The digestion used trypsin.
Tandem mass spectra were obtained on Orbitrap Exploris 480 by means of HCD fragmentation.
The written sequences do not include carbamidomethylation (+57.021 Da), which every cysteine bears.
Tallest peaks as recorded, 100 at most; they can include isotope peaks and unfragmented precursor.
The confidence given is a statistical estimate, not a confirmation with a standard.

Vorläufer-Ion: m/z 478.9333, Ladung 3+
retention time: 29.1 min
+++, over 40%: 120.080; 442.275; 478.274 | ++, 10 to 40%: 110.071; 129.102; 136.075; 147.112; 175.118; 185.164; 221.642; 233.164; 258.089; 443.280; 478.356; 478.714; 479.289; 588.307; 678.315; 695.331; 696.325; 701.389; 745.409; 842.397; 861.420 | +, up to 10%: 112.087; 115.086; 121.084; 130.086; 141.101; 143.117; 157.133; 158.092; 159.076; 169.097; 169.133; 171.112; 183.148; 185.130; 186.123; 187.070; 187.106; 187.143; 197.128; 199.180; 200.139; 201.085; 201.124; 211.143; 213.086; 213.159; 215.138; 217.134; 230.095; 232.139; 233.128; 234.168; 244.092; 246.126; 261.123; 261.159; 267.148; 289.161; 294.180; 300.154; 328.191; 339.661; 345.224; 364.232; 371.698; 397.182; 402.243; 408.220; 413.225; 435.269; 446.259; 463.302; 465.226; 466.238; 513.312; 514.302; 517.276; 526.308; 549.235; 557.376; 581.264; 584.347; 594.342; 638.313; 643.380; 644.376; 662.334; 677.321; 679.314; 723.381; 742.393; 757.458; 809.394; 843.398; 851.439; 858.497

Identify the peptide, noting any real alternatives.
LLHVMEQAAPLGR
Confidence in the match: almost certain

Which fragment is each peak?
110.07 imm H
112.09 imm R-NH3
158.09 y1-NH3
175.12 y1
199.18 a2
221.64 y4++
232.14 y2
345.22 y3
364.23 b3
442.28 y4
443.28 y4 M+1
463.30 b4
513.31 y5
584.35 y6
594.34 b5
723.38 b6
851.44 b7

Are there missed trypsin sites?
Missed sites: 0.

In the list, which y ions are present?
y1, y2, y3, y4, y5 and y6.

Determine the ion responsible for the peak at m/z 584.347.
It is y6 at m/z 584.347: the last 6 residues (AAPLGR), charge 1+.

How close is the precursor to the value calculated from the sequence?
The mass error is -2.3 ppm, as the calculated m/z is 478.9344.